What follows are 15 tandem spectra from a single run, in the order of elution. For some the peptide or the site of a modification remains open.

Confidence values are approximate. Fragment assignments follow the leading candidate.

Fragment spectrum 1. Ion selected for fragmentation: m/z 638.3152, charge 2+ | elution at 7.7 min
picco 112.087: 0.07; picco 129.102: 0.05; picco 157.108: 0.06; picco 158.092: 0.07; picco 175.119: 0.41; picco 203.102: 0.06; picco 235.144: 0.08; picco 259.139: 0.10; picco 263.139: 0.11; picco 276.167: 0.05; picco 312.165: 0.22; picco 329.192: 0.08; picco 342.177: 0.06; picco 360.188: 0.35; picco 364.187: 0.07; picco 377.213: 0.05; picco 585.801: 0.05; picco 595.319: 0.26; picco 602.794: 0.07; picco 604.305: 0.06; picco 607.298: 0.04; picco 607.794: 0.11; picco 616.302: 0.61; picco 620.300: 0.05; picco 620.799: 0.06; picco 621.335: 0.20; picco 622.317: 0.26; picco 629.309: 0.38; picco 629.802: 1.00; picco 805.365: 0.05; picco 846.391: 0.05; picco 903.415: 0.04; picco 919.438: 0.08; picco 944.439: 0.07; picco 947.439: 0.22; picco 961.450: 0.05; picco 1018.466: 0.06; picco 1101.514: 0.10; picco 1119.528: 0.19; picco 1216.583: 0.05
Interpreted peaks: {"175.12": "y_1", "329.19": "y_3", "805.37": "y_8", "961.45": "y_10", "1018.47": "y_11", "1119.53": "y_12", "846.39": "b_9", "947.44": "b_10", "1101.51": "b_12", "157.11": "y_1-H2O", "158.09": "y_1-NH3", "312.17": "y_3-NH3", "944.44": "y_10-NH3", "919.44": "a_10", "629.31": "prec-H2O(2+)", "629.80": "prec-NH3(2+)", "112.09": "Imm-R-NH3"}
Plausible peptides: {"RTGGVGGC[Propionamide]STPGR": "70%", "none of these": "30%"}
Neutral mass: 1274.616 Da

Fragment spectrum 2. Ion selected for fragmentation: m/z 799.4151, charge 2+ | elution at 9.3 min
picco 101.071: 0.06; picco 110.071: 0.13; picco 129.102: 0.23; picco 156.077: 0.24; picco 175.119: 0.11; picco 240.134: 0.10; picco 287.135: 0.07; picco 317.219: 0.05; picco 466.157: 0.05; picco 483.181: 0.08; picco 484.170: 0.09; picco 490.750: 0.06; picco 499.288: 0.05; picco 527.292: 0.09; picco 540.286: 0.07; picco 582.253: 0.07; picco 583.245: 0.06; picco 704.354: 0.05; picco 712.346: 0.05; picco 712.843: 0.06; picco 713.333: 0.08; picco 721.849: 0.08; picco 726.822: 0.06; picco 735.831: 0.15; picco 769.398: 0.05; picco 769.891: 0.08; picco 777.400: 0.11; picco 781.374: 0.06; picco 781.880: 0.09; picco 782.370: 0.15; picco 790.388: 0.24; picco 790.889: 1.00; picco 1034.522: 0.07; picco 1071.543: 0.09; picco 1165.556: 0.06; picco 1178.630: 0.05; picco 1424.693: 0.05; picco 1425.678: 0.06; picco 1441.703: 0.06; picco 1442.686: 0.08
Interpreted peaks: {"175.12": "y_1", "1071.54": "y_10", "1441.70": "y_13", "527.29": "b_4", "490.75": "b_9(2+)", "540.29": "b_10(2+)", "1178.63": "b_11", "712.35": "b_13(2+)", "1424.69": "y_13-NH3", "712.84": "y_13-NH3(2+)", "769.40": "b_7-NH3", "790.89": "prec-NH3(2+)", "101.07": "Imm-Q", "110.07": "Imm-H"}
Plausible peptides: {"RLQEGTTGHVVC[Propionamide]AR": "40%", "none of these": "60%"}
Neutral mass: 1596.816 Da

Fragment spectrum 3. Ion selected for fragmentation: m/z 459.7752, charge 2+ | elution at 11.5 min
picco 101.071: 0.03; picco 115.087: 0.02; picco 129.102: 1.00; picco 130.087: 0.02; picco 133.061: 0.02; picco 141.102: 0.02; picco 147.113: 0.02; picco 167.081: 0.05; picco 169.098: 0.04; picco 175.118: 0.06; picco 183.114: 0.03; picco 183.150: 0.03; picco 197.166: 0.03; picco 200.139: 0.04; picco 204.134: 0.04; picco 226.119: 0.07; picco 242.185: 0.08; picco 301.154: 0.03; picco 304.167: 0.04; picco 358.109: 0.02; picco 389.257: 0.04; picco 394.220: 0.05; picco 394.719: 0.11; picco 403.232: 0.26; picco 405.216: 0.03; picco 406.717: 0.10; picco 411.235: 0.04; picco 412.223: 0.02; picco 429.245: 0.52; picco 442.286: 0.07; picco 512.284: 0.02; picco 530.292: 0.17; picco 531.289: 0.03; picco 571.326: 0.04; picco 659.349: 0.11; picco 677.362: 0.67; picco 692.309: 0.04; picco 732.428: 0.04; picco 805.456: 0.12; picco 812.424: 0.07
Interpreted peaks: {"147.11": "y_1", "204.13": "y_2", "429.25": "y_4", "530.29": "y_5", "677.36": "y_6", "805.46": "y_7", "403.23": "y_7(2+)", "242.19": "b_2", "389.26": "b_3", "129.10": "y_1-H2O", "130.09": "y_1-NH3", "411.24": "y_4-H2O", "412.22": "y_4-NH3", "512.28": "y_5-H2O", "659.35": "y_6-H2O", "394.72": "y_7-NH3(2+)", "226.12": "PQ internal", "101.07": "Imm-Q"}
Plausible peptides: {"IKFTPQGK": "99%"}
Calculated monoisotopic mass: 917.5335 Da
Share of listed intensity explained: 79%
Bond coverage: 6 of 7
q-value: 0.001
Protein: Small ribosomal subunit protein uS8 (rpsH, B2UQM4)
Neutral mass: 917.536 Da
Stretches of unproven order: P5-Q6

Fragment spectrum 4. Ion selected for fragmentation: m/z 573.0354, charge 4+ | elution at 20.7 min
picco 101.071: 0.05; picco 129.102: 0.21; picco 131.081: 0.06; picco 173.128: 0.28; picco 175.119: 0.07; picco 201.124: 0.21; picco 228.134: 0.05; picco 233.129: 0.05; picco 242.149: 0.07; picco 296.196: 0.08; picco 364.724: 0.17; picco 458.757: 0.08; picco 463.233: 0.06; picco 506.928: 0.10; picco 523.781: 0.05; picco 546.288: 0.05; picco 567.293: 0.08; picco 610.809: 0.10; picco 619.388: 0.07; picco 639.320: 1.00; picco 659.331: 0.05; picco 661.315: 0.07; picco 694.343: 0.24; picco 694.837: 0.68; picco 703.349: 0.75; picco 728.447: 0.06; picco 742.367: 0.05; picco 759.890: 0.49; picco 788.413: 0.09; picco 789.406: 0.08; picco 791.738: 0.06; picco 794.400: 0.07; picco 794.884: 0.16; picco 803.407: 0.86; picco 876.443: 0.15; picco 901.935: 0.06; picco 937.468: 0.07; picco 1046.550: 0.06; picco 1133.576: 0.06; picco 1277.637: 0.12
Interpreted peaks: {"619.39": "y_5", "610.81": "y_11(2+)", "794.88": "y_14(2+)", "901.94": "y_16(2+)", "937.47": "y_17(2+)", "129.10": "y_1-H2O", "458.76": "y_8-NH3(2+)", "131.08": "a_2"}
Plausible peptides: {"ASGTVATIC[Propionamide]GHDGDDAKPYLVK": "35%", "none of these": "65%"}
Neutral mass: 2288.112 Da

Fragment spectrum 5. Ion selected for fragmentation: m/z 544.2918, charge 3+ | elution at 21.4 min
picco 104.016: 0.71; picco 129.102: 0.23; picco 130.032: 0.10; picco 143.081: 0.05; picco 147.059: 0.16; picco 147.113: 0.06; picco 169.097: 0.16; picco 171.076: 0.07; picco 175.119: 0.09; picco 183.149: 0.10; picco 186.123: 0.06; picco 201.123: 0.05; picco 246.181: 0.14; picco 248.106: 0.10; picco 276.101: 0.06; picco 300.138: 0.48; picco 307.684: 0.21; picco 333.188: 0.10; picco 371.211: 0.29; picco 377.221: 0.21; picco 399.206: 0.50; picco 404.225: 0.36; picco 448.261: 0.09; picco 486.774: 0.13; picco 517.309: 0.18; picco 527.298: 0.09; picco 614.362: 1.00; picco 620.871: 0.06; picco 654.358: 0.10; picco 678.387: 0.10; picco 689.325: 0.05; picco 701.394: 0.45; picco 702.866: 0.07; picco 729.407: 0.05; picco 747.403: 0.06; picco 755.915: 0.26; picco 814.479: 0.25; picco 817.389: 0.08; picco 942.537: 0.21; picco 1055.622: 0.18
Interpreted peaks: {"175.12": "y_1", "333.19": "y_3", "404.23": "y_4", "517.31": "y_5", "614.36": "y_6", "307.68": "y_6(2+)", "701.39": "y_7", "814.48": "y_8", "942.54": "y_9", "1055.62": "y_10", "620.87": "y_12(2+)", "678.39": "y_13(2+)", "276.10": "b_2", "689.33": "b_6", "817.39": "b_7", "147.06": "a_1", "248.11": "a_2", "186.12": "GK internal", "201.12": "LS internal"}
Plausible peptides: {"C[Propionamide]TDGKLQLSPIAGTR": "75%", "none of these": "25%"}
Neutral mass: 1629.854 Da

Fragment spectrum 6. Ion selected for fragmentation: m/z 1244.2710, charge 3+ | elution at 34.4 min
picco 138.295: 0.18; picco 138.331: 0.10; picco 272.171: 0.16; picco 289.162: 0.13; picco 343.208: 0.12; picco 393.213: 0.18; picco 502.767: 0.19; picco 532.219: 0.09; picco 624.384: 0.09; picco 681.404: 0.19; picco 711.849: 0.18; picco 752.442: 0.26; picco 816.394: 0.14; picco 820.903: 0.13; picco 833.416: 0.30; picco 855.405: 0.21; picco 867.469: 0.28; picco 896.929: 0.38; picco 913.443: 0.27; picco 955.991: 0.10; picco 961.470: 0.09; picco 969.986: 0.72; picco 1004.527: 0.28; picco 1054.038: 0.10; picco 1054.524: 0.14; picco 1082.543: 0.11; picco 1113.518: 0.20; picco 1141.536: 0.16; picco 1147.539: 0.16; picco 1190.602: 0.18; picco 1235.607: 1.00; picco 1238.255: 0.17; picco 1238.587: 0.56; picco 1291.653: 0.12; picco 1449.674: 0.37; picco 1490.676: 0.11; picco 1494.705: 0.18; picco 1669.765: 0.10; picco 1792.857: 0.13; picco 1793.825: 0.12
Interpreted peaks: {"289.16": "y_2", "1141.54": "y_9", "1792.86": "y_16", "896.93": "y_16(2+)", "532.22": "b_4", "820.90": "b_14(2+)", "913.44": "b_16(2+)", "969.99": "b_17(2+)", "1054.04": "b_19(2+)", "1082.54": "b_20(2+)", "1449.67": "y_27-NH3(2+)", "961.47": "b_17-NH3(2+)", "1238.26": "prec-H2O(3+)", "1238.59": "prec-NH3(3+)"}
Plausible peptides: {"C[Propionamide]KNDKRPEILGAEDANLPAGPDTISYTSWLDNR": "35%", "none of these": "65%"}
Neutral mass: 3729.791 Da

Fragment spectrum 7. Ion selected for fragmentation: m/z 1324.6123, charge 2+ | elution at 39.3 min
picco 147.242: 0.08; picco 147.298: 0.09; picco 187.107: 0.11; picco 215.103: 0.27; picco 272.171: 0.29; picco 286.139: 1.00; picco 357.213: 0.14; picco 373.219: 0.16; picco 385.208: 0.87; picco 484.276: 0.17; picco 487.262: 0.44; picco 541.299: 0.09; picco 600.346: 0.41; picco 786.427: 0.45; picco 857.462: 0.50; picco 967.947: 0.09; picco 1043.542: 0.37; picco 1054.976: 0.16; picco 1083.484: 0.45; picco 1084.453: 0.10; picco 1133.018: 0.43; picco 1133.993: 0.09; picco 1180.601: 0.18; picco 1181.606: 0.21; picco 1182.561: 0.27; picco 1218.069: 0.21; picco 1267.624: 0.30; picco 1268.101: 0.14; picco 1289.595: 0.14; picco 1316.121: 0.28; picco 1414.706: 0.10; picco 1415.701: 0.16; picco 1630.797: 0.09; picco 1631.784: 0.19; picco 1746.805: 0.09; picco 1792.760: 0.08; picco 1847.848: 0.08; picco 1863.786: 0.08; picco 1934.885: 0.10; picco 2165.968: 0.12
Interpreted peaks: {"272.17": "y_2", "373.22": "y_3", "487.26": "y_4", "600.35": "y_5", "786.43": "y_6", "857.46": "y_7", "1043.54": "y_8", "1180.60": "y_9", "1267.62": "y_10", "1414.71": "y_11", "215.10": "b_2", "286.14": "b_3", "385.21": "b_4", "484.28": "b_5", "541.30": "b_6", "187.11": "a_2", "357.21": "a_4", "1181.61": "y_9 13C", "1415.70": "y_11 13C"}
Plausible peptides: {"DVAVVGC[Propionamide]STDSEFSHWAWINTPR": "70%", "none of these": "30%"}
Neutral mass: 2647.210 Da

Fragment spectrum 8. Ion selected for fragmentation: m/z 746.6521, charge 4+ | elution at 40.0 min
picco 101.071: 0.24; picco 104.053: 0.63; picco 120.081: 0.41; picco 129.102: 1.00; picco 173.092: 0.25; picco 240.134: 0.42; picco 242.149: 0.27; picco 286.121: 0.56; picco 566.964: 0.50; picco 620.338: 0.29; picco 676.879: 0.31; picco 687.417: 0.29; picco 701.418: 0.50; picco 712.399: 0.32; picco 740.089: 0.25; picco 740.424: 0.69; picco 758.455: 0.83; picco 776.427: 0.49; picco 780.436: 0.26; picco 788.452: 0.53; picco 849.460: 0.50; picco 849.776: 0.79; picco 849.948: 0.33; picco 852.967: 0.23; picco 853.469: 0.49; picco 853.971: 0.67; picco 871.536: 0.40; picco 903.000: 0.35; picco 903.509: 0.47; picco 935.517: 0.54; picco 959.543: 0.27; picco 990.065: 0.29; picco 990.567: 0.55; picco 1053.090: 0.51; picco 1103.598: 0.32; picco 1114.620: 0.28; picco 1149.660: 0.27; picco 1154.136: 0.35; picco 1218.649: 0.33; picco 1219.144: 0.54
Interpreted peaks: {"687.42": "y_6", "758.46": "y_7", "871.54": "y_8", "1114.62": "y_10", "620.34": "b_11(2+)", "676.88": "b_12(2+)", "712.40": "b_13(2+)", "776.43": "b_14(2+)", "849.95": "b_15(2+)", "566.96": "b_15(3+)", "101.07": "Imm-Q", "104.05": "Imm-M"}
Plausible peptides: {"KLSALRTENPELAQM[Oxidation]VADQIANTALLR isolated at M+1": "80%", "KLSALRTENPELAQM[Oxidation]VADQ[Deamidated]IANTALLR": "10%"}
Protein: Chaperone protein HtpG (htpG, B2UP42)
Neutral mass: 2982.579 Da (M+1 peak)

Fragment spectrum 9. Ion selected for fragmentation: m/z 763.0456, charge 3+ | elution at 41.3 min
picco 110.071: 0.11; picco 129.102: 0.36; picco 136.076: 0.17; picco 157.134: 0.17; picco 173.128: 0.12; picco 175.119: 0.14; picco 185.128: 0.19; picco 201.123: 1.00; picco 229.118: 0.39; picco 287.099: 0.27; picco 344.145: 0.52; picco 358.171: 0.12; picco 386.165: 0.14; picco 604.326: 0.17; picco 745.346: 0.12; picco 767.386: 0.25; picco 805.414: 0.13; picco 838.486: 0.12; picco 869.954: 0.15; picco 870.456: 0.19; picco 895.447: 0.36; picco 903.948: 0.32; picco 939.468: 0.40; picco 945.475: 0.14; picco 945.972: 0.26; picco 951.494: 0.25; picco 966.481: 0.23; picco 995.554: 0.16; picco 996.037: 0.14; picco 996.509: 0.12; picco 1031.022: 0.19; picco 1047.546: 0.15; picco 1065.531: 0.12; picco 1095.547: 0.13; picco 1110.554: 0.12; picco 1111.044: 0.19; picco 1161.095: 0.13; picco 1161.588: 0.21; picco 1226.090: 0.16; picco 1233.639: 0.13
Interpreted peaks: {"175.12": "y_1", "604.33": "y_5", "767.39": "y_6", "895.45": "y_7", "966.48": "y_8", "1233.64": "y_11", "869.95": "y_16(2+)", "951.49": "y_17(2+)", "287.10": "b_3", "386.17": "b_4", "358.17": "a_4", "110.07": "Imm-H", "136.08": "Imm-Y", "870.46": "y_16(2+) 13C"}
Plausible peptides: {"N[Deamidated]GNVYPTHGLGPIAQYMNLAR": "75%", "NGN[Deamidated]VYPTHGLGPIAQYMNLAR": "10%"}
Protein: Glycosyl hydrolase family 109 protein 1 (Amuc_0017, B2UL75)
Neutral mass: 2286.115 Da

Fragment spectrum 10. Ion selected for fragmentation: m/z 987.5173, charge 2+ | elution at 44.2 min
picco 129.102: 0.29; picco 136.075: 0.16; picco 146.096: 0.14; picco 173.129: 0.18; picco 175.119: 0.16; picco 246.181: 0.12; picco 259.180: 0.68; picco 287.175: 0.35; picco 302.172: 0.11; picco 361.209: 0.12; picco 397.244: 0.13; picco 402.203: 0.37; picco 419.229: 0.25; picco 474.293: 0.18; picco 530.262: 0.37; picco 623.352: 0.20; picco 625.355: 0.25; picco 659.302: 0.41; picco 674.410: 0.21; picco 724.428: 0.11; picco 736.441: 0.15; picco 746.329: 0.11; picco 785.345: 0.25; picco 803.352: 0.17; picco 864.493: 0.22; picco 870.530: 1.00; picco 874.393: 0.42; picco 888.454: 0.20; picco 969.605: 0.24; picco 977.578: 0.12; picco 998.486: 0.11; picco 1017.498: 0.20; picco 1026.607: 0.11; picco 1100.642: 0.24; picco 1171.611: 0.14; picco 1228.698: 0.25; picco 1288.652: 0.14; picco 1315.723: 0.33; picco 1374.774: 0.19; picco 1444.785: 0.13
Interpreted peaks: {"246.18": "y_2", "361.21": "y_3", "474.29": "y_4", "674.41": "y_6", "870.53": "y_8", "969.61": "y_9", "1100.64": "y_10", "1228.70": "y_12", "1315.72": "y_13", "1444.79": "y_14", "287.18": "b_2", "402.20": "b_3", "530.26": "b_4", "659.30": "b_5", "746.33": "b_6", "803.35": "b_7", "874.39": "b_8", "129.10": "y_1-H2O", "785.35": "b_7-H2O", "259.18": "a_2", "397.24": "VPVT internal", "625.36": "PVTVID internal"}
Plausible peptides: {"[Delta:H(2)C(2)]-LFDQESGAMVPVTVIDVK": "90%"}
Calculated monoisotopic mass: 1973.0180 Da
Share of listed intensity explained: 70%
Bond coverage: 13 of 17
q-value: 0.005
Protein: Large ribosomal subunit protein uL3 (rplC, B2UMU0)
Neutral mass: 1973.020 Da
Stretches of unproven order: L1-F2, P11-V12, T13-V14, V17-K18

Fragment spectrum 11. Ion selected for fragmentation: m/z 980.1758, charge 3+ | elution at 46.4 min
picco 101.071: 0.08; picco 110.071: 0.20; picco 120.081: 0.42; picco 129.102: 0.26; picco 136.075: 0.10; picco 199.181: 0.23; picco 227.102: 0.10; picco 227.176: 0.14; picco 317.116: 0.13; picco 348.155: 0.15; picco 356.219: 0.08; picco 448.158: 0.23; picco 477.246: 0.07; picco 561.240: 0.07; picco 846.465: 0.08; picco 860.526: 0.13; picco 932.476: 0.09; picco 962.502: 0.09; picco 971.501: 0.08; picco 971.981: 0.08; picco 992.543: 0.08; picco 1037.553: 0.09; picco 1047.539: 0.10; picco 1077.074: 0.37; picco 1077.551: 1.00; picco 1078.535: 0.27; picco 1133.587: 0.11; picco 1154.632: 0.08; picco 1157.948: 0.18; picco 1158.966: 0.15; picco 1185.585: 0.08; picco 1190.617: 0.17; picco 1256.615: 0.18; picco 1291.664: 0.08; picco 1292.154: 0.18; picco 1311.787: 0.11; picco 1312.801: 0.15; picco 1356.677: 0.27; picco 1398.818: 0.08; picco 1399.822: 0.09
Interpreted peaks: {"846.47": "y_8", "971.98": "y_17(2+)", "1133.59": "y_20(2+)", "1190.62": "y_21(2+)", "1291.66": "y_23(2+)", "227.18": "b_2", "356.22": "b_3", "199.18": "a_2", "136.08": "Imm-Y"}
Plausible peptides: {"LLEAMNIPILRYEGYEADDTIGTLAR isolated at M+1": "50%", "LLEAMN[Deamidated]IPILRYEGYEADDTIGTLAR": "10%", "none of these": "40%"}
Neutral mass: 2937.506 Da (M+1 peak)

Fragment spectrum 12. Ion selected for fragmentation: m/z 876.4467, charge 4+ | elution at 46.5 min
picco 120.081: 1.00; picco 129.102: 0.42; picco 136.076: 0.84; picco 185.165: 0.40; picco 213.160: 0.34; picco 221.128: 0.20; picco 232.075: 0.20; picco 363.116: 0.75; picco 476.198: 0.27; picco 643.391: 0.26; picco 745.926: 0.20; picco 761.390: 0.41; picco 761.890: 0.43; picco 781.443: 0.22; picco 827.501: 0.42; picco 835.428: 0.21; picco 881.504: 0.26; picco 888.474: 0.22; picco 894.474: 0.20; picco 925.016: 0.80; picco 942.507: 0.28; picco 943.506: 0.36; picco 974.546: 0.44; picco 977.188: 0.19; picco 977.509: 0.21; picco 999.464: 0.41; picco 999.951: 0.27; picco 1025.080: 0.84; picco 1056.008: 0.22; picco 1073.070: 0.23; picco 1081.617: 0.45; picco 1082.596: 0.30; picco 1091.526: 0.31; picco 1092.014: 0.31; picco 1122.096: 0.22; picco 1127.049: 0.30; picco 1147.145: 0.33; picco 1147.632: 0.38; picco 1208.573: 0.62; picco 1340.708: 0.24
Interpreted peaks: {"745.93": "y_14(2+)", "781.44": "y_15(2+)", "881.50": "y_17(2+)", "925.02": "y_18(2+)", "974.55": "y_19(2+)", "1025.08": "y_20(2+)", "1081.62": "y_21(2+)", "1147.15": "y_22(2+)", "1340.71": "y_27(2+)", "232.08": "b_2", "363.12": "b_3", "476.20": "b_4", "185.17": "LV-CO internal", "213.16": "LV internal", "120.08": "Imm-F"}
Plausible peptides: {"C[Propionamide]GMLVTFGGDGTMLTVSSLAAMHRVPLAGVNLGR": "40%", "none of these": "60%"}
Neutral mass: 3501.758 Da

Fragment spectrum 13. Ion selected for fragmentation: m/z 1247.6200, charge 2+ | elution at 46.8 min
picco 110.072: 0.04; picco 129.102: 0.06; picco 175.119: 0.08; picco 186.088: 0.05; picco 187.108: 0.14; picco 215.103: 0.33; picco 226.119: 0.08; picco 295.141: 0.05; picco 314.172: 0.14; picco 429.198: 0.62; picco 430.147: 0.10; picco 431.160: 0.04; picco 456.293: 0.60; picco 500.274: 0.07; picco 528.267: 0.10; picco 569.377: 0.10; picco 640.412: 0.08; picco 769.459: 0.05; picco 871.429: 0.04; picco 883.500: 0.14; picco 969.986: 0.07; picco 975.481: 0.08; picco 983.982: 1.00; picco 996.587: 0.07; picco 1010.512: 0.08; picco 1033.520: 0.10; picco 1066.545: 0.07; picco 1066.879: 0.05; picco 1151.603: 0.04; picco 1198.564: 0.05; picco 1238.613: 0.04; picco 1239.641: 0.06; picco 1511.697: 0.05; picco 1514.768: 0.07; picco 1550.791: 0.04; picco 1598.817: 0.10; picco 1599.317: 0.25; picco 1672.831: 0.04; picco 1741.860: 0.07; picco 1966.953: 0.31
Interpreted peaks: {"175.12": "y_1", "456.29": "y_4", "569.38": "y_5", "640.41": "y_6", "769.46": "y_7", "883.50": "y_8", "996.59": "y_9", "1741.86": "y_16", "871.43": "y_16(2+)", "1966.95": "y_18", "983.98": "y_18(2+)", "1033.52": "y_19(2+)", "215.10": "b_2", "314.17": "b_3", "429.20": "b_4", "528.27": "b_5", "187.11": "a_2", "500.27": "a_5", "1238.61": "prec-H2O(2+)", "226.12": "PQ internal"}
Plausible peptides: {"DVVDVPQCPIAM[Oxidation]E[Dehydrated]CINEALPLAR": "80%", "none of these": "20%"}
Neutral mass: 2493.225 Da

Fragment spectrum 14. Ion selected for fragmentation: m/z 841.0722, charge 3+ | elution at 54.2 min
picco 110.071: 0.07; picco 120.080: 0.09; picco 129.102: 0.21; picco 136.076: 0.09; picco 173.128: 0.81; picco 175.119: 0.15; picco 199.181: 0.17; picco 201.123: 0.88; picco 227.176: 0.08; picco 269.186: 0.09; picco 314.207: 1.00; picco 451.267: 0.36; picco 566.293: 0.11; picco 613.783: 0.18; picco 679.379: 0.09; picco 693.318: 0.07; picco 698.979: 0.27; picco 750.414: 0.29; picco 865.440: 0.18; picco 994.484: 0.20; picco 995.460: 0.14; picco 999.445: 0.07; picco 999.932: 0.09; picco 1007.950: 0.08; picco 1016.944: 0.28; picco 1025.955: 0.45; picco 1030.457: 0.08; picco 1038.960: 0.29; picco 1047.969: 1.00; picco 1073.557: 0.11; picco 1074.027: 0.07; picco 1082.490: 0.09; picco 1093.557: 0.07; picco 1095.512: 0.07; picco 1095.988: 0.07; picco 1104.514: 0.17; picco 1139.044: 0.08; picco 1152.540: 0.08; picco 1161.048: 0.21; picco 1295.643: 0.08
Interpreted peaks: {"175.12": "y_1", "451.27": "y_3", "566.29": "y_4", "679.38": "y_5", "750.41": "y_6", "865.44": "y_7", "994.48": "y_8", "1093.56": "y_9", "1295.64": "y_11", "999.45": "y_17(2+)", "1047.97": "y_18(2+)", "1104.51": "y_19(2+)", "1161.05": "y_20(2+)", "201.12": "b_2", "314.21": "b_3", "1038.96": "y_18-H2O(2+)", "1095.99": "y_19-NH3(2+)", "1152.54": "y_20-NH3(2+)", "173.13": "a_2", "199.18": "II-CO internal", "227.18": "II internal", "120.08": "Imm-F", "136.08": "Imm-Y"}
Plausible peptides: {"SIIIPSVSFEDTTVEDAIDYLR and a calcium ion in place of two protons (+37.947 Da), position not fixed by the fragments": "90%"}
Protein: Type II and III secretion system protein (Amuc_1098, B2UR39)
Neutral mass: 2520.195 Da

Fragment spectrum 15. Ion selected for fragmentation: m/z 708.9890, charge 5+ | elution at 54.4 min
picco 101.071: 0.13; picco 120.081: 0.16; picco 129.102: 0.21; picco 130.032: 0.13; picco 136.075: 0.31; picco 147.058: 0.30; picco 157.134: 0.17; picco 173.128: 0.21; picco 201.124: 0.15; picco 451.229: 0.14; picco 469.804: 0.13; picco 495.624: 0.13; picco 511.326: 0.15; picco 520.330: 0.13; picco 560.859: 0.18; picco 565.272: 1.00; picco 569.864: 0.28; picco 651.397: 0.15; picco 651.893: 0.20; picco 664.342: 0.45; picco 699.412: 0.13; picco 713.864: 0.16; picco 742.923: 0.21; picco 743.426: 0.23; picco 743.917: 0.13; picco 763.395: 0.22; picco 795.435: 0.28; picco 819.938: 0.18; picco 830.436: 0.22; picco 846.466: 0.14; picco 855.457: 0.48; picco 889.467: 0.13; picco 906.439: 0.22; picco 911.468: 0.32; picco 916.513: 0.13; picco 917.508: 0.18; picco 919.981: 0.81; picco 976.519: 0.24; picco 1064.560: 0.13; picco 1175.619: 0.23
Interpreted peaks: {"451.23": "y_3", "565.27": "y_4", "664.34": "y_5", "906.44": "y_7", "1175.62": "y_10", "713.86": "y_12(2+)", "763.40": "y_13(2+)", "819.94": "y_14(2+)", "855.46": "y_15(2+)", "919.98": "y_16(2+)", "976.52": "y_17(2+)", "129.10": "b_2(2+)", "469.80": "b_9(2+)", "520.33": "b_10(2+)", "569.86": "b_11(2+)", "651.40": "b_12(2+)", "795.44": "b_14(2+)", "916.51": "b_16(2+)", "911.47": "y_16-NH3(2+)", "511.33": "b_10-H2O(2+)", "560.86": "b_11-H2O(2+)", "699.41": "b_13-H2O(2+)", "173.13": "SI-CO internal", "201.12": "SI internal", "101.07": "Imm-Q", "120.08": "Imm-F", "136.08": "Imm-Y", "651.89": "b_12(2+) 13C"}
Plausible peptides: {"KKLPSISLATVYNC[Propionamide]LEALVNHGLVNQVNFER": "75%", "none of these": "25%"}
Neutral mass: 3539.909 Da

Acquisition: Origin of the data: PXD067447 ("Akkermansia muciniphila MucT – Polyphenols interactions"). The sample comes from Akkermansia muciniphila ATCC BAA-835. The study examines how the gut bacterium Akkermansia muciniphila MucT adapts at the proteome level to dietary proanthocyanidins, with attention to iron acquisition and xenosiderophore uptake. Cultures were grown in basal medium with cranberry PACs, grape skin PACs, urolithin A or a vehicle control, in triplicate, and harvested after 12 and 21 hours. Sample conditions: strain: MucT (ATCC BAA-835); material: cells; medium: basal medium; treatment: vehicle control; time: 21 h. The proteins had been digested by trypsin. Instrument used: Orbitrap Exploris 480. Fragmentation used: HCD.